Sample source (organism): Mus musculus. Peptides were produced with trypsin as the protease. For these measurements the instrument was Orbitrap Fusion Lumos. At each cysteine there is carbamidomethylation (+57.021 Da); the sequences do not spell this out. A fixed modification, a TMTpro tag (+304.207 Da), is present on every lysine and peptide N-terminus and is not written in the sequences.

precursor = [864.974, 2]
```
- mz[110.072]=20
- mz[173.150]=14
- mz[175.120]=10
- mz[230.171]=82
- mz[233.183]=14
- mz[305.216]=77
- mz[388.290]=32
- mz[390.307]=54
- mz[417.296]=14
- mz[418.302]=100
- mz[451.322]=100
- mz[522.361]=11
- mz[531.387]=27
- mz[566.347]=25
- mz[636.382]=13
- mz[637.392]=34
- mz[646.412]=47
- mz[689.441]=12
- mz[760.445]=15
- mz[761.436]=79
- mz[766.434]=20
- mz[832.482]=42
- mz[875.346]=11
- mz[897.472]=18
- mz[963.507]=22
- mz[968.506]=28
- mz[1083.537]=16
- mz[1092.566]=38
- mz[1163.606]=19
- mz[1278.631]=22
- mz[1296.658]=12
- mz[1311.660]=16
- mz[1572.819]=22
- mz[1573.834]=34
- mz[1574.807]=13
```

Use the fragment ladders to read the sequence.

The precursor appears at m/z 864.974 with charge 2+; its neutral mass is 1727.933 Da.

y ions, from the C-terminus, starting at water plus a proton (19.018):
y1 451.322: +432.304 = K(+304.21)
y2 566.347: +115.025 = D
y3 637.392: +71.045 = A
y4 766.434: +129.042 = E
y5 897.472: +131.038 = M
y6 968.506: +71.034 = A
y7 1083.537: +115.031 = D
y9 1311.660: +228.123 = a gap that fits D + L/I, or E + V (order open)
The last y ion falls 417.28 short of MH+, which corresponds to L/I with the terminal +304.21

b series, N-terminal end first, starting from the mass of a proton (1.007):
b1 418.302: +417.295 = L/I with the terminal +304.21
b2 531.387: +113.085 = L/I
b3 646.412: +115.025 = D
b4 761.436: +115.024 = D
b5 832.482: +71.046 = A
b6 963.507: +131.025 = M
b7 1092.566: +129.059 = E
b8 1163.606: +71.040 = A
b9 1278.631: +115.025 = D
Beyond the last b ion, up to the whole peptide (MH+, less water): 432.30 = K(+304.21)

Peptide matched to the spectrum: LLDDAMEADK, computed mass 1727.926 Da. These steps cannot tell L from I.

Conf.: almost certain
Peak labels: y1 at 451.322; y2 at 566.347; y3 at 637.392; y4 at 766.434; y5 at 897.472; y6 at 968.506; y7 at 1083.537; y9 at 1311.660; b1 at 418.302; b2 at 531.387; b3 at 646.412; b4 at 761.436; b5 at 832.482; b6 at 963.507; b7 at 1092.566; b8 at 1163.606; b9 at 1278.631; a1 at 390.307; whole tag at 305.216